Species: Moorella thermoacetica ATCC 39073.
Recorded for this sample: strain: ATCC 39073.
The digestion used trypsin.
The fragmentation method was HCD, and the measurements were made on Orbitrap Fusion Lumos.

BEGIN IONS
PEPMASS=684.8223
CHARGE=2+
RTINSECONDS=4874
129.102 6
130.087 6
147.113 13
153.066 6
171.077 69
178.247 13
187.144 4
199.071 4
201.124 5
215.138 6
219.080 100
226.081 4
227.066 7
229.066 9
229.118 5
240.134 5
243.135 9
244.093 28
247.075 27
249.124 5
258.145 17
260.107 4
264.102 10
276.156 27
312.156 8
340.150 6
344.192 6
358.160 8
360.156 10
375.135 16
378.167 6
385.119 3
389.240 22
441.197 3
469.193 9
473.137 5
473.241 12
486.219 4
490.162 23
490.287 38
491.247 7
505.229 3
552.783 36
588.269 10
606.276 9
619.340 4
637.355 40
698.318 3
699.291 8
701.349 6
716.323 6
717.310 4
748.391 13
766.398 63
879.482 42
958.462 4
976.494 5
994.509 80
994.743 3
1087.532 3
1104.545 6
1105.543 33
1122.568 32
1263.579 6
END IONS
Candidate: DMQDIEFTIEK, probability 99%
Formula: C59H93N13O22S; Calculated mass: 1367.6279 Da; Precursor error: +1.6 ppm; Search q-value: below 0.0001; Measured neutral mass: 1367.630 Da; Residues whose order the peaks leave open: D1-M2
Annotation: y(1) 147.113, y(2) 276.156, y(3) 389.240, y(4) 490.287, y(5) 637.355, y(6) 766.398, y(7) 879.482, y(8) 994.509, y(9) 1122.568, b(2) 247.075, b(3) 375.135, b(4) 490.162, y(1)-H2O 129.102, y(1)-NH3 130.087, y(2)-H2O 258.145, y(5)-H2O 619.340, y(6)-H2O 748.391, y(8)-H2O 976.494, y(9)-NH3 1105.543, y(9)-H2O^2 552.783, b(2)-H2O 229.066, b(4)-NH3 473.137, a(2) 219.080, int TI-CO 187.144, int DI-CO 201.124, int TI 215.138, int DI 229.118, int IE 243.135, int QD 244.093, int FT 249.124, int MQ 260.107, int DIE-H2O 340.150, int DIE 358.160, int EFT-H2O 360.156, int EFT 378.167, int QDIE 486.219, int IEFT 491.247, int DIEF 505.229